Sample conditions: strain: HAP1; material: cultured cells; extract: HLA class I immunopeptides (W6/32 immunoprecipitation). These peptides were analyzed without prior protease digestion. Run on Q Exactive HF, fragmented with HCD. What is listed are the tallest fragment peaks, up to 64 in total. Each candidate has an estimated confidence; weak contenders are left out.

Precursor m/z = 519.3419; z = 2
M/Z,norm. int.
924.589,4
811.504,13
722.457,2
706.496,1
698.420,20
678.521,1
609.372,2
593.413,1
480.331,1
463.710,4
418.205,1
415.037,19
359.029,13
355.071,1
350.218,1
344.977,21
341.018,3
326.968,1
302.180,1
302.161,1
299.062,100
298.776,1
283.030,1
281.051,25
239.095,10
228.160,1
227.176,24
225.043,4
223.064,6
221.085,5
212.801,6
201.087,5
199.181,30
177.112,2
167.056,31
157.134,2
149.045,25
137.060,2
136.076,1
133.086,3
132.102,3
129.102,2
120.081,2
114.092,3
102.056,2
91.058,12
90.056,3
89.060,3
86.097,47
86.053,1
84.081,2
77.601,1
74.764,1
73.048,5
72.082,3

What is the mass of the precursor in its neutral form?
Computed: 1036.669 Da. Method: (m/z − 1.00728) × 2.

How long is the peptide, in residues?
Residue count: 9.

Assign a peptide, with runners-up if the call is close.
ILLPRIIEA (99%)

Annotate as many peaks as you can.
90.056: y1, 698.420: y6, 811.504: y7, 924.589: y8, 227.176: b2, 593.413: b5, 706.496: b6, 201.087: y2-H2O, 199.181: a2, 480.331: internal LLPR, 609.372: internal PRIIE, 86.097: imm(L/I), 102.056: imm(E)